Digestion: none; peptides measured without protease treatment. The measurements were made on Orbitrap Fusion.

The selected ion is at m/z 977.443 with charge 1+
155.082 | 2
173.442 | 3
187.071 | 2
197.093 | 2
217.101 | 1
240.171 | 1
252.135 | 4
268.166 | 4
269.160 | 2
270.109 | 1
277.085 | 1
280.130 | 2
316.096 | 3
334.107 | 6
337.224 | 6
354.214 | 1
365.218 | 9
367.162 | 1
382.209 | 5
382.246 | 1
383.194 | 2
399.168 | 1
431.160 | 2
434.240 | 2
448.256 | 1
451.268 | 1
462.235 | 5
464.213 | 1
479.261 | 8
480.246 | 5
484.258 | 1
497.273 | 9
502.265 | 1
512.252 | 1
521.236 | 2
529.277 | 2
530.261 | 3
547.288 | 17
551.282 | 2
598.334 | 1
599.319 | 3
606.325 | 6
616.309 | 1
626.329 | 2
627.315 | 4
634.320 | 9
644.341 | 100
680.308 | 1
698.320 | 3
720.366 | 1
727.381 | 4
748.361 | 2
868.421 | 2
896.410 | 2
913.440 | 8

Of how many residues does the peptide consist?
The peptide has 9 residues.

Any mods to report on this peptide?
Reportable modification: yes; oxidation on M3.

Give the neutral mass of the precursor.
976.436 Da, from (m/z − 1.00728) × 1.

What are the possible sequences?
  GEM(ox)PPGLNF, secure

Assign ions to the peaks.
int. PG 155.082
b2+ 187.071
int. PPG 252.135
int. PGL 268.166
b3-CH4SO+ 270.109
int. EM(ox) 277.085
y2+ 280.130
b3+ 334.107
int. PPGL 365.218
b4-CH4SO+ 367.162
int. PGLN 382.209
int. M(ox)PPG 399.168
b4+ 431.160
b5-CH4SO+ 464.213
int. PPGLN 479.261
b6-CH4SO+ 521.236
y5-NH3+ 530.261
y5+ 547.288
y6-NH3+ 627.315
b7-CH4SO+ 634.320
y6+ 644.341
b7-H2O+ 680.308
b7+ 698.320
y7-CH4SO+ 727.381
b8-CH4SO+ 748.361
prec-CH4SO+ 913.440

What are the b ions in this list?
b2, b3, b4 and b7.

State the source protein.
Peroxisomal biogenesis factor 19 (PEX19, P40855), residues 270 to 278.

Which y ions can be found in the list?
y2, y5 and y6.